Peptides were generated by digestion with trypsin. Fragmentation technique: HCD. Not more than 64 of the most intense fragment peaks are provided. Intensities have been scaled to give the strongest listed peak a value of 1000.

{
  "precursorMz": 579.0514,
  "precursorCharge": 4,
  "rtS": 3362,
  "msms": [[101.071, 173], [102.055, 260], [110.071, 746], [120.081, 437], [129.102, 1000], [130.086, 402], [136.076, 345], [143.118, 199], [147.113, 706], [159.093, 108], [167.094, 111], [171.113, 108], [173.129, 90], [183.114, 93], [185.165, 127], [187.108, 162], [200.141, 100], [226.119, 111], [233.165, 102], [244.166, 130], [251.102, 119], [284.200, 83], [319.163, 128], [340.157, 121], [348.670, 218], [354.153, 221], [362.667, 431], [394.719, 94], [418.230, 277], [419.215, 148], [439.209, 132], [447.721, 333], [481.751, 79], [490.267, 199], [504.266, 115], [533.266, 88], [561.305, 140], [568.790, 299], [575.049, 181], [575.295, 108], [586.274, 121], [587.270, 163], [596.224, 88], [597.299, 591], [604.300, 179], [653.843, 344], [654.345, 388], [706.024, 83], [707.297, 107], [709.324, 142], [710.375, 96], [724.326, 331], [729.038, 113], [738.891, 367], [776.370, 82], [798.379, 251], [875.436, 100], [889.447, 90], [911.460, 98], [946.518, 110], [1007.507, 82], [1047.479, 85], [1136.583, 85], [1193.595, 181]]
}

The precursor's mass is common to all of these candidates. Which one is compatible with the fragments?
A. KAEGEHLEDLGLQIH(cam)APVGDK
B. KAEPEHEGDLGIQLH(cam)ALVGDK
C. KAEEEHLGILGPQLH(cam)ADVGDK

Best fit: C
How many b and y ions match? 7 for A, 5 for B and 23 for C.

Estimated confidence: probable, 90%
Identified fragments: 101.071 [imm Q]; 102.055 [imm E]; 110.071 [imm H]; 129.102 [y(1)-H2O]; 130.086 [y(1)-NH3]; 143.118 [internal LG-CO]; 147.113 [y(1)]; 171.113 [internal LG]; 183.114 [b(2)-NH3]; 200.141 [b(2)]; 226.119 [internal PQ]; 284.200 [internal LGI]; 319.163 [y(3)]; 354.153 [b(6)-NH3^2]; 362.667 [b(6)^2]; 418.230 [y(4)]; 419.215 [b(7)^2]; 439.209 [b(8)-NH3^2]; 447.721 [b(8)^2]; 504.266 [b(9)^2]; 533.266 [y(5)]; 568.790 [y(10)^2]; 586.274 [y(6)-H2O]; 587.270 [b(5)]; 597.299 [y(11)^2]; 604.300 [y(6)]; 653.843 [y(12)^2]; 654.345 [y(12)^2 iso1]; 707.297 [b(6)-NH3]; 710.375 [y(13)^2]; 724.326 [b(6)]; 729.038 [y(20)^3]; 738.891 [y(14)^2]; 798.379 [y(7)]; 911.460 [y(8)]; 1007.507 [b(9)]; 1136.583 [y(10)]; 1193.595 [y(11)]